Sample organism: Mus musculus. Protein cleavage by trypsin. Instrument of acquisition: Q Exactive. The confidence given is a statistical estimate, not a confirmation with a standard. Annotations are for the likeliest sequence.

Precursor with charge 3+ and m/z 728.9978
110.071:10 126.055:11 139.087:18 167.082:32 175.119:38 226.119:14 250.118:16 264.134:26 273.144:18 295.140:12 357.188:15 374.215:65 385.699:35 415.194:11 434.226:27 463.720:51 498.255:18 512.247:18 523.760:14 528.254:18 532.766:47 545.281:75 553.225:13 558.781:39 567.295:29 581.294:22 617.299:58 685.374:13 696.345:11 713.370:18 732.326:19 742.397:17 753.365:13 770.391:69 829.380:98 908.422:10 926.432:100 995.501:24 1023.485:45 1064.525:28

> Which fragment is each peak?
175.119: y1; 226.119: internal PQ; 273.144: b3 2+; 357.188: b5 2+; 374.215: y3; 385.699: b6 2+; 415.194: y7 2+; 434.226: b7 2+; 463.720: y8 2+; 498.255: b8 2+; 512.247: y9 2+; 528.254: b3-NH3; 532.766: b9-H3PO4 2+; 545.281: b3; 553.225: internal PPDQD; 581.294: b10-H3PO4 2+; 617.299: y5; 685.374: a5; 696.345: precursor-H3PO4 3+; 713.370: b5; 732.326: y6; 742.397: a6; 753.365: b6-NH3; 770.391: b6; 829.380: y7; 908.422: y8-H2O; 926.432: y8; 995.501: b8; 1023.485: y9; 1064.525: b9-H3PO4

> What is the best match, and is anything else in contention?
  [iTRAQ4plex]-ERDPAGPQS[Phospho]PPPDQDAQR [0.99]

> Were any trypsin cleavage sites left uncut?
After R2; 1 in total.

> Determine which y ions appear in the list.
y1, y3, y5, y6, y7, y8 and y9.